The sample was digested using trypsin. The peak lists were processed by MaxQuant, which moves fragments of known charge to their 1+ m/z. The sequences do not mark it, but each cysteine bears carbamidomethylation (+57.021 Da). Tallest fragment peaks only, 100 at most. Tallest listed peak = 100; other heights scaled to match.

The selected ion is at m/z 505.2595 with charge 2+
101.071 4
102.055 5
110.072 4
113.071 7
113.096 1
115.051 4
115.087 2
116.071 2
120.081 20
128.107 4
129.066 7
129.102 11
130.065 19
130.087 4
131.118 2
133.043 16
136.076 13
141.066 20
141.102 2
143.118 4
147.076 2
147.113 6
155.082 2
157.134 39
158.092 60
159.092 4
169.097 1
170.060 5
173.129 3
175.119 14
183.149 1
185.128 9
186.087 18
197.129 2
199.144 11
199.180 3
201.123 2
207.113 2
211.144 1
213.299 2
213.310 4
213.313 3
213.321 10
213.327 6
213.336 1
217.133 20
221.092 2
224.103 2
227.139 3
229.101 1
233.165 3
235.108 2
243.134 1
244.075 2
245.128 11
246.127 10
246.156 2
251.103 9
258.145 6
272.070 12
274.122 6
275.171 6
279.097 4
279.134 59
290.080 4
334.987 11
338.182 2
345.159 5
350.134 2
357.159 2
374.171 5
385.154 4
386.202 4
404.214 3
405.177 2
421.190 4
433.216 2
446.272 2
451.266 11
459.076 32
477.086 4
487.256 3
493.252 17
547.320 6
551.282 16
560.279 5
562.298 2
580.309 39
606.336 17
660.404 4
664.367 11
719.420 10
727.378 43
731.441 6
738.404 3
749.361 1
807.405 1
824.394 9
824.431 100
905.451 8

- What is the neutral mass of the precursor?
  The m/z less the proton mass (1.00728), all multiplied by 2, is 1008.504 Da.

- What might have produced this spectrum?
  NAPFELYR
Conf.: 99%

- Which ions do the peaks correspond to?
  175.12 y1, 338.18 y2, 451.27 y3, 580.31 y4, 727.38 y5, 824.43 y6, 186.09 b2, 562.30 y4-H2O, 807.41 y6-NH3, 158.09 a2, 374.17 PFE internal, 487.26 PFEL internal, 102.06 immonium E, 120.08 immonium F, 136.08 immonium Y

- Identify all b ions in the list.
  b2.

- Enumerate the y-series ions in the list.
  y1, y2, y3, y4, y5 and y6.

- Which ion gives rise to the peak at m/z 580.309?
  That's y4 at m/z 580.309, in other words the last 4 residues (ELYR), charge 1+.

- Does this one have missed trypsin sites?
  Zero.